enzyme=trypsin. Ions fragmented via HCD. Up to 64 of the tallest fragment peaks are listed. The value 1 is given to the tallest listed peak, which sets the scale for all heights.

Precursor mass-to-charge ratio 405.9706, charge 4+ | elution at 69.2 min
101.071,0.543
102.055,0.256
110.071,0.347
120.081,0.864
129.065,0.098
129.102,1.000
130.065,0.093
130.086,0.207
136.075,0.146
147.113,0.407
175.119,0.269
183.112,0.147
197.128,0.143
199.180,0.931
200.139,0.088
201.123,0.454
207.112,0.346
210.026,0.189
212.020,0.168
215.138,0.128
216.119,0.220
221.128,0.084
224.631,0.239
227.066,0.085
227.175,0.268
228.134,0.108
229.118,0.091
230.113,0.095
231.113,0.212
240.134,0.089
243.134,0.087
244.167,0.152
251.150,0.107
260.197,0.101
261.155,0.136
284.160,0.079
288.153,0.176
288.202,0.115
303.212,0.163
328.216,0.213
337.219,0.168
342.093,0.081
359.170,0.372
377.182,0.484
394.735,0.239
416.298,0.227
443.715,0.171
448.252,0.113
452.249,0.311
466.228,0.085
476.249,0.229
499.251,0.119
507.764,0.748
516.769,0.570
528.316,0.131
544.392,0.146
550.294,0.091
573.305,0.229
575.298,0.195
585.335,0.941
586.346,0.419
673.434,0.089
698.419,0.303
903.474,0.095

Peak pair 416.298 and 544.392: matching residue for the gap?
gap=128.094; residue=lysine (K); residue mass=128.095

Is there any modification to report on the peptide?
No, none to report.

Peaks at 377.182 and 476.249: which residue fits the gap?
Observed difference: 99.067. Matching residue: valine (V). Residue mass: 99.068.

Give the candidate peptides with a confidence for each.
FTQVLEDDEKIRK
Match probability: 99%

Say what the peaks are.
147.113 [y_1 +K] | 303.212 [y_2 +R] | 416.298 [y_3 +I] | 544.392 [y_4 +K] | 673.434 [y_5 +E] | 337.219 [y_5^2] | 394.735 [y_6^2 +D] | 452.249 [y_7^2 +D] | 516.769 [y_8^2 +E] | 573.305 [y_9^2 +L] | 377.182 [b_3 +FTQ] | 476.249 [b_4 +V] | 129.102 [y_1-H2O] | 130.086 [y_1-NH3] | 200.139 [y_3-NH3^2] | 328.216 [y_5-H2O^2] | 507.764 [y_8-H2O^2] | 231.113 [b_2-H2O] | 359.170 [b_3-H2O] | 221.128 [a_2] | 448.252 [a_4] | 101.071 [imm Q] | 102.055 [imm E] | 120.081 [imm F]

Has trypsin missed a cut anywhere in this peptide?
Yes, 2: after K10 and R12.

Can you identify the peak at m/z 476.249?
m/z 476.249 is b_4: the first 4 residues (FTQV), charge 1+.

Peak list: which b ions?
b3 and b4.